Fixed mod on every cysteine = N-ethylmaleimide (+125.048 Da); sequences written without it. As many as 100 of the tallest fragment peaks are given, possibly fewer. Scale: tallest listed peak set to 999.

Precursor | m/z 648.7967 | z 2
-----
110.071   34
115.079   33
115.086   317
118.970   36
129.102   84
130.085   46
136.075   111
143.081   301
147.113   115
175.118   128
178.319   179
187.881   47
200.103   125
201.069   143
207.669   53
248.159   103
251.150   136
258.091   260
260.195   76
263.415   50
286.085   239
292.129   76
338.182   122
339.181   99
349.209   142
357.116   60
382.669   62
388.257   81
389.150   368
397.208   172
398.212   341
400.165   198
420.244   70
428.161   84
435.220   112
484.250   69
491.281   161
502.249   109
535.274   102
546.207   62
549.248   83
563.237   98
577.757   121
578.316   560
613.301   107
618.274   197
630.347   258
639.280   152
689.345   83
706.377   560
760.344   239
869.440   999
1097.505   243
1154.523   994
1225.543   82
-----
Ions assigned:
147.113: y1
248.159: y2
349.209: y3
420.244: y4
491.281: y5
578.316: y6
706.377: y7
869.440: y8
435.220: y8^2+
1097.505: y9
549.248: y9^2+
1154.523: y10
577.757: y10^2+
1225.543: y11
143.081: b2
200.103: b3
428.161: b4
129.102: y1-H2O
130.085: y1-NH3
689.345: y7-NH3
115.086: a2
400.165: a4
258.091: int(GC-CO)
286.085: int(GC)
292.129: int(YQ)
136.075: immonium Y
Interpretation: AAGCYQSAATTK
ID confidence: 99%
Chemical formula: C54H85N15O20S; Intensity explained: 63%; Backbone bonds with an ion: 11 of 11; Observed mass: 1295.579 Da

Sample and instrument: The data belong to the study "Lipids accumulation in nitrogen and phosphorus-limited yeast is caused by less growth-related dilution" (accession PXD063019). The study's record names Yarrowia lipolytica and Rhodotorula toruloides. Recorded for this sample: strain: IFO0880; material: cells; method: label-free data-dependent acquisition, Orbitrap Fusion Lumos. Protease: trypsin. Fragmentation was done with HCD.